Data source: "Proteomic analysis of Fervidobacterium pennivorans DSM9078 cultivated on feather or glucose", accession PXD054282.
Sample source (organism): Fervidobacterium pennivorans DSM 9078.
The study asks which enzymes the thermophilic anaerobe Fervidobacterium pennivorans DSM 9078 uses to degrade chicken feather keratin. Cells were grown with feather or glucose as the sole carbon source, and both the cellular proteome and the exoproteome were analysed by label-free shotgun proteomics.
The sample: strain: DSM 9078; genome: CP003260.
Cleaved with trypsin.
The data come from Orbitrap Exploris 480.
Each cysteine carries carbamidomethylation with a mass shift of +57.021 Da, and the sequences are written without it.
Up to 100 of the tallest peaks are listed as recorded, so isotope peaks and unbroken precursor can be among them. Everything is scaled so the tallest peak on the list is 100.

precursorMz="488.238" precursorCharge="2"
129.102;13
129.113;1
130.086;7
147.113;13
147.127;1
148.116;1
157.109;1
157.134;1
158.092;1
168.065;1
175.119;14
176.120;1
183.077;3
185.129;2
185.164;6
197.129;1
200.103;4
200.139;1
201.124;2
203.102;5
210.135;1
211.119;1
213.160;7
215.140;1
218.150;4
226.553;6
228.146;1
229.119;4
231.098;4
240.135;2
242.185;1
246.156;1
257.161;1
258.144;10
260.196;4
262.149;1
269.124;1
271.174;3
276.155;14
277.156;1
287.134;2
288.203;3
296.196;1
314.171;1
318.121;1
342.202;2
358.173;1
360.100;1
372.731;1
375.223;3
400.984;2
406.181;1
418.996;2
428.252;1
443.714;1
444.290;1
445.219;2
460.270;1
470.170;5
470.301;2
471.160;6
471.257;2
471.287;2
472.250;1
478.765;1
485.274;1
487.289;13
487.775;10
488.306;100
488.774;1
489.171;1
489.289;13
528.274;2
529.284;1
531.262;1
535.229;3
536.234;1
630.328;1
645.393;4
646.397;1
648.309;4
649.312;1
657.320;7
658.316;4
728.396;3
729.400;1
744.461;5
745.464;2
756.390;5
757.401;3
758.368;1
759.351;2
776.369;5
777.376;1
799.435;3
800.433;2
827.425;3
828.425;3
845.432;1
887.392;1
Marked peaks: 129.113 (immonium R), 157.109 (y1-H2O), 158.092 (y1-NH3), 175.119 (y1), 176.120 (y1 M+1), 183.077 (b2-NH3), 200.103 (b2), 318.121 (y2-NH3), 406.181 (y3), 443.714 (y7-H2O++), 535.229 (y4), 536.234 (y4 M+1), 648.309 (y5), 649.312 (y5 M+1), 758.368 (y6-H2O), 759.351 (y6-NH3), 776.369 (y6), 777.376 (y6 M+1), 887.392 (y7-NH3)
Best candidate: AQQIEACR (confidence 98%)
Calculated monoisotopic mass: 974.4604 Da
Protein's organism: Fervidobacterium pennivorans
Specificity: one end was not made by the enzyme